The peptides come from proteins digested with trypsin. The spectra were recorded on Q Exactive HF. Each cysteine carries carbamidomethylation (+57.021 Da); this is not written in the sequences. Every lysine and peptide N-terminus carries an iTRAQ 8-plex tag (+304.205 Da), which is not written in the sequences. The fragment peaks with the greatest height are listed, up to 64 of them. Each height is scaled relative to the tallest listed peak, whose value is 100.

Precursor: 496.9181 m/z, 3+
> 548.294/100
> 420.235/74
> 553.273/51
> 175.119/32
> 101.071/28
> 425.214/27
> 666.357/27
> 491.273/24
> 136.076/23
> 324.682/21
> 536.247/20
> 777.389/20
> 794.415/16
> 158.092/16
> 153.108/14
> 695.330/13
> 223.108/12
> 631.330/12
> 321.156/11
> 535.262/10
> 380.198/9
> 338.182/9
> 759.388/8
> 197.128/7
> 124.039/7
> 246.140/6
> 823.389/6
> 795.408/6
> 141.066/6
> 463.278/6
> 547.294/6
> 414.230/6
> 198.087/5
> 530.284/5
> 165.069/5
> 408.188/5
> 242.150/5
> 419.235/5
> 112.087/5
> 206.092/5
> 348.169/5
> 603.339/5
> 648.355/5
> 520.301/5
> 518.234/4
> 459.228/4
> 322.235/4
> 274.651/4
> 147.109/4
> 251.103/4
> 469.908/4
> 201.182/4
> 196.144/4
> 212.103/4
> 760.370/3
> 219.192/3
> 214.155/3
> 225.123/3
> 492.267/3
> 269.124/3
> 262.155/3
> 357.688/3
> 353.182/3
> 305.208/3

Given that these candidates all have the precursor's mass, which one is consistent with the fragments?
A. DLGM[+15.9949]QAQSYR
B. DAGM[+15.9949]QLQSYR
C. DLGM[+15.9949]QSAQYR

DAGM[+15.9949]QLQSYR (B). Number of matched b and y ions: 6 for A, 12 for B and 4 for C.

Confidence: 99%
Ion assignments: immonium Q (101.071); immonium R-NH3 (112.087); immonium Y (136.076); y1-NH3 (158.092); y1 (175.119); internal-QL-CO (214.155); internal-SY-CO (223.108); internal-QL (242.150); internal-SY (251.103); y2-NH3 (321.156); y5-H2O 2+ (324.682); y2 (338.182); y3-NH3 (408.188); b1 (420.235); y3 (425.214); a2 (463.278); b2 (491.273); a3 (520.301); b3-H2O (530.284); y9 2+ (535.262); y4-NH3 (536.247); b3 (548.294); y4 (553.273); y5-H2O (648.355); y5 (666.357); b4 (695.330); b5-CH4SO (759.388); y6-NH3 (777.389); y6 (794.415); b5 (823.389)